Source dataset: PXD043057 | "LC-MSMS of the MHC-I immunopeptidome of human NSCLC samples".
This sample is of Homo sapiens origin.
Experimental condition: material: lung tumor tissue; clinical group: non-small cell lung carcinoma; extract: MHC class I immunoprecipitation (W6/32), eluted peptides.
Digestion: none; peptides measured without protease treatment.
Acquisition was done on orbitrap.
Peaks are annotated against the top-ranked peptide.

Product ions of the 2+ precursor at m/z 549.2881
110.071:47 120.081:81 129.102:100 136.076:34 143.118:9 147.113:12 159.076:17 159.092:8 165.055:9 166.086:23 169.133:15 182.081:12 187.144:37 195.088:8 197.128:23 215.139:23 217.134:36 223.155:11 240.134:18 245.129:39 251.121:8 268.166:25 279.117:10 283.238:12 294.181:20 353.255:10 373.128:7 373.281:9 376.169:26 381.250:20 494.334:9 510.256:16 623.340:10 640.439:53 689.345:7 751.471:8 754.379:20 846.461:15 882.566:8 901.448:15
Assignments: Imm-F at 120.081; y1 at 166.086; a2 at 169.133; b2 at 197.128; y2 at 294.181; internal PFM at 376.169; y4 at 510.256; y5 at 623.340; y6 at 754.379; y7 at 901.448
Ranking:
  VPFMISEKF (high, 99%)
Modified residues: none | Elemental formula: C53H80N10O13S | Precursor error: -1.0 ppm | Share of listed intensity explained: 29% | Bond coverage: 6 of 8 | Protein match: Multivesicular body subunit 12B (MVB12B, Q9H7P6) | Taxon: Homo sapiens | Precursor neutral mass: 1096.562 Da